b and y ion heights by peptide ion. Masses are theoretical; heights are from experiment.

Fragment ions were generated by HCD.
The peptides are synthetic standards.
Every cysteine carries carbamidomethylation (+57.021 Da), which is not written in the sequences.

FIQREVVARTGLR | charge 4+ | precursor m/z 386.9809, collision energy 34
175.119 = 161 [y1] / 223.640 = 5 [y4^2+] / 261.160 = 14 [b2] / 273.163 = 4 [b4^2+] / 288.203 = 24 [y2]
301.690 = 13 [y5^2+] / 337.209 = 71 [y6^2+] / 345.224 = 51 [y3] / 386.235 = 76 [y10^3+] / 386.743 = 191 [y7^2+]
428.921 = 999 [y11^3+] / 436.277 = 121 [y8^2+] / 446.272 = 122 [y4] / 466.616 = 995 [y12^3+] / 500.799 = 149 [y9^2+]
545.319 = 24 [b4] / 673.410 = 4 [y6] / 674.362 = 11 [b5]

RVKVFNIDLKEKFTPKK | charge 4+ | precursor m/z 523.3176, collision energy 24
147.113 = 599 [y1] / 275.208 = 48 [y2] / 293.176 = 53 [y7^3+] / 315.708 = 68 [b5^2+] / 372.261 = 75 [y3]
374.739 = 55 [y6^2+] / 439.261 = 119 [y7^2+] / 448.266 = 83 [b11^3+] / 486.785 = 761 [b8^2+] / 490.965 = 450 [b12^3+]
536.643 = 109 [y13^3+] / 539.987 = 71 [b13^3+] / 543.327 = 80 [b9^2+] / 559.850 = 452 [y9^2+] / 573.670 = 98 [b14^3+]
607.374 = 108 [b10^2+] / 617.364 = 238 [y10^2+] / 620.377 = 190 [y5] / 648.719 = 999 [b16^3+] / 671.896 = 79 [b11^2+]
673.906 = 104 [y11^2+] / 730.927 = 68 [y12^2+]

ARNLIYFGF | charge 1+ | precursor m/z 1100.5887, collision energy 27
228.146 = 748 [b2] / 342.188 = 841 [b3] / 370.176 = 289 [y3] / 455.272 = 424 [b4] / 568.357 = 688 [b5]
731.420 = 775 [b6] / 878.488 = 979 [b7] / 935.510 = 999 [b8]

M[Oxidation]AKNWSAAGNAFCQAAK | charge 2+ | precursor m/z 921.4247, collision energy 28
147.113 = 101 [y1] / 218.150 = 118 [y2] / 219.080 = 467 [b2] / 289.187 = 170 [y3] / 347.175 = 357 [b3]
417.246 = 128 [y4] / 461.218 = 477 [b4] / 577.276 = 380 [y5] / 647.297 = 495 [b5] / 724.345 = 186 [y6]
734.329 = 149 [b6] / 795.382 = 178 [y7] / 805.366 = 191 [b7] / 812.388 = 999 [y15^2+] / 847.907 = 146 [y16^2+]
848.372 = 187 [b16^2+] / 876.403 = 569 [b8] / 909.425 = 156 [y8] / 966.446 = 786 [y9] / 1037.483 = 714 [y10]
1108.520 = 641 [y11] / 1195.552 = 984 [y12] / 1381.632 = 751 [y13] / 1495.675 = 642 [y14]

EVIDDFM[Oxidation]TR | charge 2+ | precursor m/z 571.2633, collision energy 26
175.119 = 24 [y1] / 229.118 = 452 [b2] / 276.167 = 59 [y2] / 342.202 = 26 [b3] / 343.152 = 6 [y5^2+]
400.666 = 19 [y6^2+] / 423.202 = 91 [y3] / 457.208 = 275 [y7^2+] / 506.742 = 7 [y8^2+] / 570.270 = 206 [y4]
572.256 = 6 [b5] / 685.297 = 347 [y5] / 719.325 = 4 [b6] / 800.324 = 999 [y6] / 913.408 = 654 [y7]
1012.477 = 8 [y8]